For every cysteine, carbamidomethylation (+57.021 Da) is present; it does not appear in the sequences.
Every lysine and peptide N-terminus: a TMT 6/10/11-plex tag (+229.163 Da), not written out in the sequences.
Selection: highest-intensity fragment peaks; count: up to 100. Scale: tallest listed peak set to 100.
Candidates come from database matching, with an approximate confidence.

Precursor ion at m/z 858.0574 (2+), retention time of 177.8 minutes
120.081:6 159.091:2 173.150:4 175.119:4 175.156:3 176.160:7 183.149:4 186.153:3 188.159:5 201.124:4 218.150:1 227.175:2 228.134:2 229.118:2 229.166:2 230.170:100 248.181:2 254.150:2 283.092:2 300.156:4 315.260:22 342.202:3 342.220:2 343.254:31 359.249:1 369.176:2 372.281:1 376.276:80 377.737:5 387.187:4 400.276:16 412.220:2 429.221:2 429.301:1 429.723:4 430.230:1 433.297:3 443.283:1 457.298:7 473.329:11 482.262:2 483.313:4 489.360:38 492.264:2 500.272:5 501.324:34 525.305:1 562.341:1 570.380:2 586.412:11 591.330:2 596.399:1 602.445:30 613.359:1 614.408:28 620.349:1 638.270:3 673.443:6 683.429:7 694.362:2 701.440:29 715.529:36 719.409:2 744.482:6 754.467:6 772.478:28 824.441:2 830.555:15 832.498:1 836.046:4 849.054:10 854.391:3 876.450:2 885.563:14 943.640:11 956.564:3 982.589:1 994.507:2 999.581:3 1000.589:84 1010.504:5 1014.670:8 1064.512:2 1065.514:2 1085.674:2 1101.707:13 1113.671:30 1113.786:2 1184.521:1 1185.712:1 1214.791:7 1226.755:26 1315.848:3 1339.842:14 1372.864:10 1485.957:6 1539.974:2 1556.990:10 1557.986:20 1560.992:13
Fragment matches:
* 376.28 = y1 +K
* 489.36 = y2 +I
* 602.45 = y3 +L
* 715.53 = y4 +I
* 830.56 = y5 +D
* 943.64 = y6 +L
* 1014.67 = y7 +A
* 1101.71 = y8 +S
* 1214.79 = y9 +L
* 1315.85 = y10 +T
* 1372.86 = y11 +G
* 343.25 = b1 +L
* 400.28 = b2 +G
* 501.32 = b3 +T
* 614.41 = b4 +L
* 701.44 = b5 +S
* 772.48 = b6 +A
* 885.56 = b7 +L
* 1000.59 = b8 +D
* 1113.67 = b9 +I
* 1226.76 = b10 +L
* 1339.84 = b11 +I
* 359.25 = y1-NH3
* 483.31 = b3-H2O
* 596.40 = b4-H2O
* 683.43 = b5-H2O
* 754.47 = b6-H2O
* 315.26 = a1
* 372.28 = a2
* 473.33 = a3
* 586.41 = a4
* 673.44 = a5
* 744.48 = a6
* 1085.67 = a9
* 849.05 = prec-H2O++
* 201.12 = LS internal
* 227.18 = IL internal
* 229.12 = LD internal
* 300.16 = ALD internal
* 342.20 = LDI internal
* 387.19 = SALD internal
* 230.17 = whole tag
Peptide call: LGTLSALDILIK - 0.99
PTMs: only the fixed ones
Chemical formula: C74[13C]8H145N15[15N]2O21
Calculated monoisotopic mass: 1714.1010 Da
Precursor mass error: -0.4 ppm
Intensity explained: 81%
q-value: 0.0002
Protein's organism: Homo sapiens
Neutral mass: 1714.100 Da

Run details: The material is from Homo sapiens. Sample conditions: material: lung tissue; clinical group: never-smoker lung adenocarcinoma without EGFR or ALK alteration; extract: tryptic peptides, high-pH reversed-phase fraction, global proteome; fraction: 4. Proteins were proteolysed with trypsin. The spectra come from Q Exactive, and fragmentation was by HCD.